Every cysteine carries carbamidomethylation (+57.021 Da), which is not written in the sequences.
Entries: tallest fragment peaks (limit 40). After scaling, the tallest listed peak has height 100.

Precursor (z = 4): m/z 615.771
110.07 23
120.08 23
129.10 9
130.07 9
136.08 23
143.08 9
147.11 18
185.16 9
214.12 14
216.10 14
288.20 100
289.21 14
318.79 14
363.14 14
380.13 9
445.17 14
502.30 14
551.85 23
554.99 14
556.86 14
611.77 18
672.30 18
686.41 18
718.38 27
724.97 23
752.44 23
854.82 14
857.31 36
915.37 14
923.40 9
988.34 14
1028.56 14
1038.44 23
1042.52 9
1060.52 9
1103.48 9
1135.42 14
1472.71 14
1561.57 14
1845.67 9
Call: NEHMTEDMFCHEFHLVDLR, 99%
Molecular formula: C105H154N30O33S3 | Explained intensity: 53% | Bond coverage: 9 of 18 | Observed mass: 2459.055 Da | Order not shown by the fragments: N1-D7, C10-H11, V16-D17, L18-R19
Explained peaks: {"110.07": "immonium H", "120.08": "immonium F", "216.10": "a2", "288.20": "y2", "363.14": "b3-H2O", "445.17": "internal-FCH", "502.30": "y4", "724.97": "b17(3+)", "752.44": "y6", "854.82": "b13(2+)", "857.31": "b7", "988.34": "b8", "1028.56": "y8", "1135.42": "b9", "1472.71": "y11", "1561.57": "b12", "1845.67": "b14"}

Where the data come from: The biological material was derived from Actinidia chinensis. Sample conditions: material: extracellular vesicles from pollen; treatment: germinated pollen; medium: germination medium (10% sucrose, boric acid, calcium nitrate). The peptides come from proteins digested with trypsin. Acquisition instrument: TripleTOF 6600.